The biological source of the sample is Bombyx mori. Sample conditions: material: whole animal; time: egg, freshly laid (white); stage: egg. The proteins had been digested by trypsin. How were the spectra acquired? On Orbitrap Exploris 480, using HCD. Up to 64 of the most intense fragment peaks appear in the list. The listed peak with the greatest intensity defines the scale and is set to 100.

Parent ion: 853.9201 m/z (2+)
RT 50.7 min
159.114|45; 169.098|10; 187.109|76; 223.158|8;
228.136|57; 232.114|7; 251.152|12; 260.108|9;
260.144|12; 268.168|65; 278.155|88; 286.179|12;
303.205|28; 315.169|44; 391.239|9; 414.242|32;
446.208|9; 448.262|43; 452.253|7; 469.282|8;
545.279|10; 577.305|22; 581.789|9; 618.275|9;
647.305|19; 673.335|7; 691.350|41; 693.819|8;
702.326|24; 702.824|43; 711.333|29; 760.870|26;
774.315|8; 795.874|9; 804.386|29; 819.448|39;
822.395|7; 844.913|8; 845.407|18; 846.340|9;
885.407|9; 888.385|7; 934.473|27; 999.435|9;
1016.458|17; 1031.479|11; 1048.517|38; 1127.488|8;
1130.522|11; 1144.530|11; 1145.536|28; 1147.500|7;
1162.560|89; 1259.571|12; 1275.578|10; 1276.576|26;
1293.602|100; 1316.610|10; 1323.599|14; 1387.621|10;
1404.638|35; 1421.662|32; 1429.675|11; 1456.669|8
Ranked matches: {"VSVQMNNDKNEGLMK": "99%"}
Modifications: none | Molecular formula: C69H119N21O25S2 | Calculated mass: 1705.8127 Da | Precursor error: +7.6 ppm | Backbone bonds with an ion: 13 of 14 | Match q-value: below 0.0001 | Order not shown by the fragments: M14-K15
Assigned peaks:
159.114|45 <a2+>; 169.098|10 <b2-H2O+>; 187.109|76 <b2+>; 223.158|8 <unassigned>;
228.136|57 <VQ internal>; 232.114|7 <QM-CO internal>; 251.152|12 <unassigned>; 260.108|9 <QM internal>;
260.144|12 <y2-H2O+>; 268.168|65 <b3-H2O+>; 278.155|88 <y2+>; 286.179|12 <b3+>;
303.205|28 <unassigned>; 315.169|44 <SVQ internal>; 391.239|9 <y3+>; 414.242|32 <b4+>;
446.208|9 <SVQM internal>; 448.262|43 <y4+>; 452.253|7 <unassigned>; 469.282|8 <unassigned>;
545.279|10 <b5+>; 577.305|22 <y5+>; 581.789|9 <y10++>; 618.275|9 <unassigned>;
647.305|19 <y11++>; 673.335|7 <y6-H2O+>; 691.350|41 <y6+>; 693.819|8 <unassigned>;
702.326|24 <y12-H2O++>; 702.824|43 <y12-NH3++>; 711.333|29 <y12++>; 760.870|26 <y13++>;
774.315|8 <unassigned>; 795.874|9 <y14-NH3++>; 804.386|29 <y14++>; 819.448|39 <y7+>;
822.395|7 <unassigned>; 844.913|8 <precursor-H2O++>; 845.407|18 <precursor-NH3++>; 846.340|9 <unassigned>;
885.407|9 <unassigned>; 888.385|7 <unassigned>; 934.473|27 <y8+>; 999.435|9 <unassigned>;
1016.458|17 <unassigned>; 1031.479|11 <unassigned>; 1048.517|38 <y9+>; 1127.488|8 <unassigned>;
1130.522|11 <unassigned>; 1144.530|11 <unassigned>; 1145.536|28 <y10-NH3+>; 1147.500|7 <unassigned>;
1162.560|89 <y10+>; 1259.571|12 <b11+>; 1275.578|10 <unassigned>; 1276.576|26 <y11-NH3+>;
1293.602|100 <y11+>; 1316.610|10 <b12+>; 1323.599|14 <unassigned>; 1387.621|10 <unassigned>;
1404.638|35 <y12-NH3+>; 1421.662|32 <y12+>; 1429.675|11 <b13+>; 1456.669|8 <unassigned>